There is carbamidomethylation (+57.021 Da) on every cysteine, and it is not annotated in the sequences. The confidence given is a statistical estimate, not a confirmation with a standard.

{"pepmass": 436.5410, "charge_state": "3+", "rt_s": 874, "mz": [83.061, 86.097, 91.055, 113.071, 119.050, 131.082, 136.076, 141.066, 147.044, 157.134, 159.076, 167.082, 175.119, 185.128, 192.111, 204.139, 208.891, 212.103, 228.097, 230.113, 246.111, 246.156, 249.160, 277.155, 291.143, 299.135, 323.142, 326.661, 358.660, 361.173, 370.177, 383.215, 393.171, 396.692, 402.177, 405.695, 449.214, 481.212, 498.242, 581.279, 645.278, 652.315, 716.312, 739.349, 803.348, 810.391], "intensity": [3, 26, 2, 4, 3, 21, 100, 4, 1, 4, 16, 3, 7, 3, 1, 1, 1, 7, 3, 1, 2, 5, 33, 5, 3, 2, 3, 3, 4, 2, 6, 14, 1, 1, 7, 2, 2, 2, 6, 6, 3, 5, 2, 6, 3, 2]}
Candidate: [Acetyl]-VCPVSENPHAR (prob. 90%)
Elemental formula: C54H86N18O18S
Precursor error: -5.8 ppm
Share of listed intensity explained: 11%
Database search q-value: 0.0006
Species: Felis catus
Residues whose order the peaks leave open: V1-V4, S5-P8
Assigned peaks:
y1	175.119
y3(2+)	192.111
y2	246.156
y3	383.215
y7-H2O(2+)	396.692
y7(2+)	405.695
b4	498.242
y7	810.391

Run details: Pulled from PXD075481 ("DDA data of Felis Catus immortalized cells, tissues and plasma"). Origin (species): Felis catus. The sample: material: brain tissue; health: healthy. The peptides result from digestion with trypsin. Spectra were recorded on Q Exactive HF using HCD fragmentation.